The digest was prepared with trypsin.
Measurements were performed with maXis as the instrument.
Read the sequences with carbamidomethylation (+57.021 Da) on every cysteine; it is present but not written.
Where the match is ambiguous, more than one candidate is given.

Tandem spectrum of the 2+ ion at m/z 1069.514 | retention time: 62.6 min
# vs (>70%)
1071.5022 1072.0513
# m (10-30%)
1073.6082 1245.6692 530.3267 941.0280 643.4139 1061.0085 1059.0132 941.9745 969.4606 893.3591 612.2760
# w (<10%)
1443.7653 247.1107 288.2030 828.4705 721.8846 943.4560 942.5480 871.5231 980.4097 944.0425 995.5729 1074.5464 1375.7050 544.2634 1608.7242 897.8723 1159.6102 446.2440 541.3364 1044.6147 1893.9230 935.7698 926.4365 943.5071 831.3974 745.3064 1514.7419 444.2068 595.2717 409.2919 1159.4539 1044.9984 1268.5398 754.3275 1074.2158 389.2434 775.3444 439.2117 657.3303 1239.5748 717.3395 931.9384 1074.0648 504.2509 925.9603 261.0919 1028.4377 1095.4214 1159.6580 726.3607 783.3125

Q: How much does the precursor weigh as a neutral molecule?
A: The expression (m/z − 1.00728) × 2 evaluates to 2137.013 Da.

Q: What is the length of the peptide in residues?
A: Peptide length = 20 residues.

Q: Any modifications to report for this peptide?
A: No reportable modification.

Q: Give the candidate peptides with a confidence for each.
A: SLSSSGQDMSDTADLLEIIR, 99%

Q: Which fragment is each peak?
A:
| m/z | ion |
|---|---|
| 288.2030 | y2 |
| 444.2068 | b5-H2O |
| 530.3267 | y4 |
| 643.4139 | y5 |
| 745.3064 | b8-NH3 |
| 871.5231 | y7 |
| 893.3591 | b9 |
| 925.9603 | y17^2 |
| 942.5480 | y8 |
| 969.4606 | y18^2 |
| 980.4097 | b10 |
| 1061.0085 | prec-NH3^2 |
| 1095.4214 | b11 |
| 1245.6692 | y11 |
| 1608.7242 | b16 |

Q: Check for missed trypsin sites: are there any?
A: The peptide contains none.